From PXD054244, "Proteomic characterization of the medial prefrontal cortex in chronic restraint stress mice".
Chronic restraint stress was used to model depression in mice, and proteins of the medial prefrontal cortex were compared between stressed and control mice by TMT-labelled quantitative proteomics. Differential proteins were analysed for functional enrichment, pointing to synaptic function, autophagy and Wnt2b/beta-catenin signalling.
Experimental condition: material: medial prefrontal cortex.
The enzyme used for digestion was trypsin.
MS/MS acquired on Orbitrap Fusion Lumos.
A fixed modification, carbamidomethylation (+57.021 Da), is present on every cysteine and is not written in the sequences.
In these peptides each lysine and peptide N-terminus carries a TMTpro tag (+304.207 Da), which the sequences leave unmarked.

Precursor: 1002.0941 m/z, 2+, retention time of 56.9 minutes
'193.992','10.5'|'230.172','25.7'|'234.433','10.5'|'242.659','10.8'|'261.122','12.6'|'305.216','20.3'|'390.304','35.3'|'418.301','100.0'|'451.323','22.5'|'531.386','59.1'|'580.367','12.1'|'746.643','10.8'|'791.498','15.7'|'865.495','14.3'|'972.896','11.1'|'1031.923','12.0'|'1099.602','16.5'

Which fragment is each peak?
451.32	y1
580.37	y2
865.50	y5
1099.60	y7
418.30	b1
531.39	b2
791.50	b4
390.30	a1
305.22	intact tag

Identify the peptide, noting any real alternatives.
IIPYLSFGEVEK
Est. probability: 99%

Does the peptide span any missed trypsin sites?
No missed cleavages.

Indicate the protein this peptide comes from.
E3 ubiquitin-protein ligase UBR4 (Ubr4, A2AN08), residues 4616 to 4627.

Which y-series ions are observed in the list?
y1, y2, y5 and y7.

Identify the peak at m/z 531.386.
The m/z 531.386 peak is b2, meaning the first 2 residues (II), charge 1+.